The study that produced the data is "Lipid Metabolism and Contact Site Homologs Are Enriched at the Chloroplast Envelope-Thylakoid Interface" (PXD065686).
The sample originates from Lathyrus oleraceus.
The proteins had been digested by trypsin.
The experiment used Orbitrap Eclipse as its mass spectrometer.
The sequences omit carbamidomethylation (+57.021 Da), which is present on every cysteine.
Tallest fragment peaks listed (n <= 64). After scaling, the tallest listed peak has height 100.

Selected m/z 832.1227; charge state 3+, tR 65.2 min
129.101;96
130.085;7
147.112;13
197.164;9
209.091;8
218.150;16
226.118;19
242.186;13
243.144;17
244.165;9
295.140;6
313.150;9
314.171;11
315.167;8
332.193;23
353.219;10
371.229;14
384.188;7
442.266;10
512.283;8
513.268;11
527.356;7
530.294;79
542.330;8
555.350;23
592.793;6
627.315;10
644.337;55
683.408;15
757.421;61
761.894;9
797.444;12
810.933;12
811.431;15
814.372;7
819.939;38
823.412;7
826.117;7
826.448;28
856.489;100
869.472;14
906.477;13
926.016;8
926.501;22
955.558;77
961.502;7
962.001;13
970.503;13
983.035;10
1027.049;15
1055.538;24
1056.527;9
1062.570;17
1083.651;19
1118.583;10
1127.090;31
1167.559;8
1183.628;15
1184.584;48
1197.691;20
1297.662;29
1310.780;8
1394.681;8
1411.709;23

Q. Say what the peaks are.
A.
147.11,y1
218.15,y2
332.19,y3
530.29,y5
644.34,y6
757.42,y7
856.49,y8
955.56,y9
1083.65,y10
542.33,y10++
1197.69,y11
1310.78,y12
906.48,y16++
970.50,y17++
1027.05,y18++
1062.57,y19++
1127.09,y20++
1183.63,y21++
242.19,b2
371.23,b3
442.27,b4
555.35,b5
683.41,b6
926.50,b8
1055.54,b9
1184.58,b10
592.79,b10++
1297.66,b11
1411.71,b12
819.94,b14++
869.47,b15++
926.02,b16++
983.04,b17++
129.10,y1-H2O
130.09,y1-NH3
315.17,y3-NH3
512.28,y5-H2O
513.27,y5-NH3
627.32,y6-NH3
961.50,y17-H2O++
962.00,y17-NH3++
1118.58,y20-NH3++
353.22,b3-H2O
1167.56,b10-NH3
1394.68,b12-NH3
761.89,b13-NH3++
810.93,b14-H2O++
811.43,b14-NH3++
527.36,a5
826.12,parent-H2O+++
826.45,parent-NH3+++
243.14,internal NK
295.14,internal NPT-H2O
313.15,internal NPT
314.17,internal LEA
384.19,internal PTNA

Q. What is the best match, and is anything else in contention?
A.
#1 KLEALQNEEELNKVVINPTNAK | 99%

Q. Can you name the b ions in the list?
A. b2, b3, b4, b5, b6, b8, b9, b10, b11, b12, b14, b15, b16 and b17.

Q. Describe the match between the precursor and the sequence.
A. m/z (calc) = 832.1219; error = +1.0 ppm.

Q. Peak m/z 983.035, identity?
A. The ion b17++ accounts for m/z 983.035: the first 17 residues (KLEALQNEEELNKVVIN), charge 2+.